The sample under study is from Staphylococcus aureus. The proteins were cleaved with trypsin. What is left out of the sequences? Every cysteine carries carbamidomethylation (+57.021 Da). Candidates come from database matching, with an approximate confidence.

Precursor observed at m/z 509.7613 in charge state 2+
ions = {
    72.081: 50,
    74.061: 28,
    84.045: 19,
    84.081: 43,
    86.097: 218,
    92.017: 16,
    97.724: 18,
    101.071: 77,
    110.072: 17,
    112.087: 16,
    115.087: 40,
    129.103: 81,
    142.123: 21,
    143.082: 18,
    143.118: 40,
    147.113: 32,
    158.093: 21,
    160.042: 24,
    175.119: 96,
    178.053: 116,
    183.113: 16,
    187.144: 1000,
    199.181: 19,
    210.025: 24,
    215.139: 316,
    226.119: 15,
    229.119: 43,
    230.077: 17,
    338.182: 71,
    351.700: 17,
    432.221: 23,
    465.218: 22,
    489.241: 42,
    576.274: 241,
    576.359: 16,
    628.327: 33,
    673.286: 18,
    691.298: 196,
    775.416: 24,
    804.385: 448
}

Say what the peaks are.
175.12  y1
432.22  y4
489.24  y5
576.27  y6
691.30  y7
804.39  y8
215.14  b2
158.09  y1-NH3
673.29  y7-H2O
74.06  a1
187.14  a2
229.12  int LD
84.05  imm(E-H2O)
86.10  imm(L/I)
112.09  imm(R-NH3)

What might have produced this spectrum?
TILDSGGAER [firm, 99%]

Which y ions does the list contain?
y1, y4, y5, y6, y7 and y8.

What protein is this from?
SpoIIIE family cell division protein (sftA, A0AB72YSG8), residues 1137 to 1146 (other genes whose proteins hold it: 16).

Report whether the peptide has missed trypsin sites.
None.